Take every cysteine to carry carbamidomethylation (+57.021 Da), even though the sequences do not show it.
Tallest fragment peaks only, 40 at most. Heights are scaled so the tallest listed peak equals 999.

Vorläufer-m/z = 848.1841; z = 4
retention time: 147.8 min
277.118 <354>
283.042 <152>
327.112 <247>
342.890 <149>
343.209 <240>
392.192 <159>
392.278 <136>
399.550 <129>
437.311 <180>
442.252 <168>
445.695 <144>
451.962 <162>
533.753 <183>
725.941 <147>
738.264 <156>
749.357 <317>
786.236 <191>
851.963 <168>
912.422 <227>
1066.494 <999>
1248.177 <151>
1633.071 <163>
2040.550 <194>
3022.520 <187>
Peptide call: ILPLLTENQDGLAFEVICPSIPGYGFSDAPR
Match probability: 60%
Not ruled out: other [40%]
Precursor neutral mass: 3388.707 Da
Identified fragments: 277.118: internal-FE; 343.209: y3; 437.311: b4; 533.753: y10²⁺; 749.357: y7; 912.422: y8; 1066.494: y10

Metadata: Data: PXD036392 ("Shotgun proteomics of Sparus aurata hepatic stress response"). The sample material stems from Sparus aurata. Liver proteins extracted in urea/thiourea/CHAPS, cleaned up, SP3 digestion with Trypsin/LysC; 500 ng peptides on nanoLC (50 cm C18 EASY-Spray) coupled to Q Exactive, positive-mode DDA top-10 HCD, label-free. enzyme=trypsin. MS/MS acquired on Q Exactive.